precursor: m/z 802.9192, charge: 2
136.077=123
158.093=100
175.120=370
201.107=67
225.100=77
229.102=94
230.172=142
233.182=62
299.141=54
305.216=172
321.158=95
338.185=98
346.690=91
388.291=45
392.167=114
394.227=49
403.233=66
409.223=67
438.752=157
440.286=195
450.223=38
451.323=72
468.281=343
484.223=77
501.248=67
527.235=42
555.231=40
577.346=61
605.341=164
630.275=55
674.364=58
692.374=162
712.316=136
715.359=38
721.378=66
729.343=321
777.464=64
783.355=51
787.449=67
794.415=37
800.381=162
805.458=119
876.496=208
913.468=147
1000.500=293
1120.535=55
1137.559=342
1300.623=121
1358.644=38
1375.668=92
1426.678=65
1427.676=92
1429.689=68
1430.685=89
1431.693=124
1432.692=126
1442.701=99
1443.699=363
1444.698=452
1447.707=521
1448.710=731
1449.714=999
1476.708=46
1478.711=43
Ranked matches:
* [TMTpro]-YHSLAPMYYR	very high
Modified residues: a TMTpro tag on the N-terminus; Calculated monoisotopic mass: 1603.8142 Da; Precursor error: +6.0 ppm; Explained intensity: 49%; Measured neutral mass: 1603.824 Da; Residues the ladder does not order: P6-M7
Annotated peaks: 136.077 -> Y immonium; 158.093 -> y1-NH3; 175.120 -> y1; 201.107 -> internal-PM-CO; 225.100 -> internal-HS; 229.102 -> internal-PM; 305.216 -> cleaved tag; 321.158 -> y2-NH3; 338.185 -> y2; 392.167 -> internal-PMY; 409.223 -> internal-HSLA; 438.752 -> b5(2+); 440.286 -> a1; 468.281 -> b1; 484.223 -> y3-NH3; 501.248 -> y3; 555.231 -> internal-PMYY; 577.346 -> a2; 605.341 -> b2; 674.364 -> b3-H2O; 692.374 -> b3; 712.316 -> y5-NH3; 729.343 -> y5; 777.464 -> a4; 783.355 -> y6-NH3; 787.449 -> b4-H2O; 800.381 -> y6; 805.458 -> b4; 876.496 -> b5; 913.468 -> y7; 1000.500 -> y8; 1120.535 -> y9-NH3; 1137.559 -> y9

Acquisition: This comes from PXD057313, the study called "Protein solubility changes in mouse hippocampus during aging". Sampled organism(s): Mus musculus. Recorded for this sample: run type: fraction series; material: hippocampus; fraction: 7. The sample was digested using trypsin. Data were collected with HCD fragmentation on Orbitrap Exploris 480.